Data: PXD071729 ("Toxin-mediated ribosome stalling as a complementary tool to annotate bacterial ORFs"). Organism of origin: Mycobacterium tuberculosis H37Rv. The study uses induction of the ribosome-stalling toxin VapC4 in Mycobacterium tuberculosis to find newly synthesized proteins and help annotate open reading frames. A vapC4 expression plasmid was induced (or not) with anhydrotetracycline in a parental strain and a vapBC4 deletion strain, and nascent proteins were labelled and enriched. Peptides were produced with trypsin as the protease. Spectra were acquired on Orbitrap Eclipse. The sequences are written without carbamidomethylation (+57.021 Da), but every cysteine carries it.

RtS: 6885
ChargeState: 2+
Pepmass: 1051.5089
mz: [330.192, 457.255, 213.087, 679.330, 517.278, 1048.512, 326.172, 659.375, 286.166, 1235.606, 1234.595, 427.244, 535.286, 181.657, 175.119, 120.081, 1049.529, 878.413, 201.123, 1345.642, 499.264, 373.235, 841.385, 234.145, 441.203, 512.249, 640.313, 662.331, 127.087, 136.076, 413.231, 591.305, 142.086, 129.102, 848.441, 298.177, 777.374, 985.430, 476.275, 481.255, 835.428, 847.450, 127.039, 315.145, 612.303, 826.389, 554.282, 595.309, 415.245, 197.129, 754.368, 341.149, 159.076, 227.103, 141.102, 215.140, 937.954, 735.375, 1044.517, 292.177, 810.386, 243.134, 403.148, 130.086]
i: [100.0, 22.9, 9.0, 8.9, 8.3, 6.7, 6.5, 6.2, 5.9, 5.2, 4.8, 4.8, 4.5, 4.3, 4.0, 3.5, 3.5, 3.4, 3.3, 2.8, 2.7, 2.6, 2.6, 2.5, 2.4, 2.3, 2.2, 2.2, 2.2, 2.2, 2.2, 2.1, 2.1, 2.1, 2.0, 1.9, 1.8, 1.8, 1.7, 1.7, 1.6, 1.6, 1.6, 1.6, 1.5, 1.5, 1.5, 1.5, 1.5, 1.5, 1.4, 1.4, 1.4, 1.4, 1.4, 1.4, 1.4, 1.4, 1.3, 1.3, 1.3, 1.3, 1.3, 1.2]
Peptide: DIPDIWQWGITDADLESK
P(correct): 98%
Not ruled out: none
Modifications: none
Molecular formula: C95H140N22O32
Calculated monoisotopic mass: 2101.0004 Da
Share of listed intensity explained: 18%
Cleavages seen: 11 of 17
From protein: Methyltransferase (Rv3528c, I6YGE4)
Precursor neutral mass: 2101.003 Da
Residues the ladder does not order: D1-P3, W6-Q7, G9-I10, L15-E16, S17-K18
Annotation:
y1-H2O	129.102
y1-NH3	130.086
a2	201.123
y2	234.145
a3	298.177
b3	326.172
b4	441.203
y4	476.275
b5	554.282
y5	591.305
y6	662.331
y7	777.374
y8	878.413
y10	1048.512
y11	1234.595
y11 isotope	1235.606
y12-NH3	1345.642